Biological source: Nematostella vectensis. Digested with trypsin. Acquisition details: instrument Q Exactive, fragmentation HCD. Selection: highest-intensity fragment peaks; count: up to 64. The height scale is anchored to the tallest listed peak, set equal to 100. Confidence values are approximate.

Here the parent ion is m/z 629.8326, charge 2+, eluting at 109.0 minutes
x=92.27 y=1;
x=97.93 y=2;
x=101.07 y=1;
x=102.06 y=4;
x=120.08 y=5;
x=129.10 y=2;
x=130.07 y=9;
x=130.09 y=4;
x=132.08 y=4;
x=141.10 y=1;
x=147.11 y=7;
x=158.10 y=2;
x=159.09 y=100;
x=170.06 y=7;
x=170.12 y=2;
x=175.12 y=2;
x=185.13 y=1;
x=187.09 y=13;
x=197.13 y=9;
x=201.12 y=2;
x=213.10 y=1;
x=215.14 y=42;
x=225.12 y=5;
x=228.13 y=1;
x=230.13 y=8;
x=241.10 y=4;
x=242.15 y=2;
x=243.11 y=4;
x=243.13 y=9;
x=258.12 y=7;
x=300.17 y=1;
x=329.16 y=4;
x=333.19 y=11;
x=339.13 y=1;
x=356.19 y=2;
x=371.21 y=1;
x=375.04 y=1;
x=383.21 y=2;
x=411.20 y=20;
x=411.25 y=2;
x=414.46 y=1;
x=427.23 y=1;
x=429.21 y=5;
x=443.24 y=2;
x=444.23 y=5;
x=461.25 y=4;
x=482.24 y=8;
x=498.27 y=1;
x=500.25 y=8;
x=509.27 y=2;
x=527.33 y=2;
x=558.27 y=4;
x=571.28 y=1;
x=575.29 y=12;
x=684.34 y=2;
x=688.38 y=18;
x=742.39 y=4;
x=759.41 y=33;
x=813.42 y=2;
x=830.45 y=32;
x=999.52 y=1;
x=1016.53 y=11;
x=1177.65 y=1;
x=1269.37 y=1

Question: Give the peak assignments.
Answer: y1 = 147.11, y2 = 333.19, y3 = 461.25, y4 = 575.29, y5 = 688.38, y6 = 759.41, y7 = 830.45, y8 = 1016.53, b2 = 243.13, b3 = 429.21, b4 = 500.25, b5 = 571.28, y1-H2O = 129.10, y1-NH3 = 130.09, y3-H2O = 443.24, y3-NH3 = 444.23, y4-NH3 = 558.27, y6-NH3 = 742.39, y7-NH3 = 813.42, y8-NH3 = 999.52, b2-H2O = 225.12, b3-H2O = 411.20, b4-H2O = 482.24, a1 = 102.06, a2 = 215.14, AL internal = 185.13, LN internal = 228.13, WA-CO internal = 230.13, NQ internal = 243.11, WA internal = 258.12, LW internal = 300.17, WAA internal = 329.16, LNQ internal = 356.19, LWA internal = 371.21, ALNQ internal = 427.23, immonium Q = 101.07, immonium W = 159.09

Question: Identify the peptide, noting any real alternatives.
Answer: ELWAALNQWK
Confidence in the match: high
Other candidates: -

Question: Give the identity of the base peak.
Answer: You are looking at immonium W at m/z 159.09, which corresponds to the immonium ion of tryptophan.

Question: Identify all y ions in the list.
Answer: y1, y2, y3, y4, y5, y6, y7 and y8.

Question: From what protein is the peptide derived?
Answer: EF-hand domain-containing protein (NEMVEDRAFT_v1g81972, A7RI54), residues 66 to 75.

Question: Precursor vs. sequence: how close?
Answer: Computed m/z 629.8326, giving 0.0 ppm error.